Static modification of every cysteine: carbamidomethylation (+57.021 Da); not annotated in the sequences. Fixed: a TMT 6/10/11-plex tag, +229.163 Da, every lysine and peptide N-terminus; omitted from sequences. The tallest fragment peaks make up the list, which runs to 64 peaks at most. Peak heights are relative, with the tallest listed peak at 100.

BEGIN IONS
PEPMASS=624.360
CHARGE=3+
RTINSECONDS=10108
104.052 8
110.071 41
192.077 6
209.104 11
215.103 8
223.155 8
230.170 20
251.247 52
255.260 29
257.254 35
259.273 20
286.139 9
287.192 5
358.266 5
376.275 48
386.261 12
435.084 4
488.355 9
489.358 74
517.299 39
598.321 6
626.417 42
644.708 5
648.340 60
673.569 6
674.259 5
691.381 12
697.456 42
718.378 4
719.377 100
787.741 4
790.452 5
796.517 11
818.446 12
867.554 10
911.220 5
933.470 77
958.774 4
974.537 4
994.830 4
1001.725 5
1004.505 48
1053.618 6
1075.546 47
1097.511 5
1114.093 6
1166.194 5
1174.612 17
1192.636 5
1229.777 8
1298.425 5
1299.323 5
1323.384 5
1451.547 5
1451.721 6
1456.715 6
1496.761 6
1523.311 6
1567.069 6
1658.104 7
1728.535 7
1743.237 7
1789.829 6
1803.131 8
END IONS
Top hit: GVMMAVDAAVAHLK
Probability correct: 99%
Formula: C77[13C]8H145N19[15N]2O21S2
Calculated mass: 1870.0574 Da
Explained intensity: 70%
Backbone bonds with an ion: 13 of 13
Species: Mytilus galloprovincialis
Precursor neutral mass: 1870.058 Da
Order taken from the database: none
Peak identities:
imm M: 104.052
imm H: 110.071
AH internal: 209.104
VD internal: 215.103
tag ion: 230.170
AVD internal: 286.139
b1: 287.192
a2: 358.266
y1: 376.275
b2: 386.261
y2: 489.358
b3: 517.299
y3: 626.417
b4: 648.340
a5: 691.381
y4: 697.456
b5: 719.377
a6: 790.452
y5: 796.517
b6: 818.446
y6: 867.554
b7: 933.470
b8: 1004.505
y8: 1053.618
b9: 1075.546
b10: 1174.612

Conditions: The sample under study is from Mytilus galloprovincialis. Proteins were subjected to digestion with trypsin. Tandem mass spectra were obtained on LTQ Orbitrap Elite.